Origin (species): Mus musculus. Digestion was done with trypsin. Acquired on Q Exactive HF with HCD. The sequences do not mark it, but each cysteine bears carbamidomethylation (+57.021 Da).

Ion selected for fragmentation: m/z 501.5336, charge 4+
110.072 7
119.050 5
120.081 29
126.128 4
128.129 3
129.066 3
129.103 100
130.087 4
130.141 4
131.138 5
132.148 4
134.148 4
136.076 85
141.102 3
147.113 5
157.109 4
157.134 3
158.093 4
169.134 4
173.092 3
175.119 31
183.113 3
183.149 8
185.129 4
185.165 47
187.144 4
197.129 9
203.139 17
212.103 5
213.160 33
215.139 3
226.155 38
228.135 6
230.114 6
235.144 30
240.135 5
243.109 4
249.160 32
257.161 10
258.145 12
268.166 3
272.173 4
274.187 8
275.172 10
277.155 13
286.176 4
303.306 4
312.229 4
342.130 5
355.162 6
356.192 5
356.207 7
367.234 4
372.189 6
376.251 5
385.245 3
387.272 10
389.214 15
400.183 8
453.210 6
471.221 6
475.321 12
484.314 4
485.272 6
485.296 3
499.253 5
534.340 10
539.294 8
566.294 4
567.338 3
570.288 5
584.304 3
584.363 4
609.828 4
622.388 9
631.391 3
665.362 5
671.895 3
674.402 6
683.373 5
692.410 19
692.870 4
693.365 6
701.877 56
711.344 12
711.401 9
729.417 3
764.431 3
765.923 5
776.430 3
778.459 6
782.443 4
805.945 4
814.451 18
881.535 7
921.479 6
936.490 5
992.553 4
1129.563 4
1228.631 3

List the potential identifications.
#1 IYVPKPLDRNDGTFLVR, 0.99

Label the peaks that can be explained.
120.081 is Imm-F, 136.076 is Imm-Y, 157.109 is y1-H2O, 158.093 is y1-NH3, 175.119 is y1, 249.160 is a2, 257.161 is y2-NH3, 274.187 is y2, 277.155 is b2, 387.272 is y3, 534.340 is y4, 539.294 is y9++, 674.402 is y6-H2O, 692.410 is y6, 692.870 is y12-H2O++, 693.365 is y12-NH3++, 701.877 is y12++, 711.344 is PLDRND internal, 765.923 is y13++, 814.451 is y14++, 921.479 is y8

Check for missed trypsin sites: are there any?
Yes: after R9 (1 in all).